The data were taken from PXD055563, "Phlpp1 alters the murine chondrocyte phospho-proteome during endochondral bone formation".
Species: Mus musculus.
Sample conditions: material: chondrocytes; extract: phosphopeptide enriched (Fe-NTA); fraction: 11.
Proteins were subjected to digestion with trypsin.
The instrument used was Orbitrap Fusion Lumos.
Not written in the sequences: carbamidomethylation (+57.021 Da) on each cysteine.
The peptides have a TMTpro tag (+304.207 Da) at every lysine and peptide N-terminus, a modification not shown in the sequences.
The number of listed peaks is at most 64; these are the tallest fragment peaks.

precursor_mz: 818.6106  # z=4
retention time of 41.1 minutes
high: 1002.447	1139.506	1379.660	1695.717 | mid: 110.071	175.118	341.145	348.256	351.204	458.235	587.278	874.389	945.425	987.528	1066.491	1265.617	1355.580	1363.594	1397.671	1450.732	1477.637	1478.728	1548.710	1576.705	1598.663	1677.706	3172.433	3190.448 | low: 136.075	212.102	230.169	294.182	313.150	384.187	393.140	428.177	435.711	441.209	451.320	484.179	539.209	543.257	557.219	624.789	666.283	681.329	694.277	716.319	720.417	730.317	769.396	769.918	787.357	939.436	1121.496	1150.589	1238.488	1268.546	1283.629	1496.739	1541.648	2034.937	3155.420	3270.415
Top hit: RGS[Phospho]NASQYDNVPGGESEHGASAEEGPER (prob. 0.99)
Modified residues: phosphorylation on S3
Molecular formula: C123[13C]7H201N40[15N]2O55P
Calculated mass: 3270.4136 Da
Precursor mass error: -0.1 ppm
Bond coverage: 19 of 27
Protein match: USP6 N-terminal-like protein (Usp6nl, Q80XC3)
Measured neutral mass: 3270.413 Da
Annotated peaks: {"1695.717": "y17", "1002.447": "y10", "1139.506": "y11", "1379.660": "b10-H3PO4", "1477.637": "b10", "874.389": "y8", "458.235": "y4", "1478.728": "b11-H3PO4", "945.425": "y9", "1265.617": "b9-H3PO4", "1576.705": "b11", "110.071": "H immonium", "1677.706": "y17-H2O", "1355.580": "y13", "1598.663": "y16", "351.204": "b4-H3PO4(2+)", "1363.594": "b9", "587.278": "y5", "1548.710": "a11", "341.145": "internal-PGGE", "175.118": "y1", "987.528": "b7-H3PO4", "787.357": "y7", "939.436": "b6-H2O", "716.319": "y6", "435.711": "b5(2+)", "294.182": "b3-H3PO4(2+)", "1268.546": "y12", "557.219": "internal-PGGESE", "543.257": "b7(2+)", "1541.648": "y15", "441.209": "y4-NH3", "2034.937": "b17-H3PO4", "1121.496": "y11-H2O", "624.789": "b8(2+)", "393.140": "internal-YDN", "212.102": "internal-PGG", "730.317": "b10-H2O(2+)", "384.187": "y3-NH3", "136.075": "Y immonium", "428.177": "internal-PGGES", "1150.589": "b8-H3PO4"}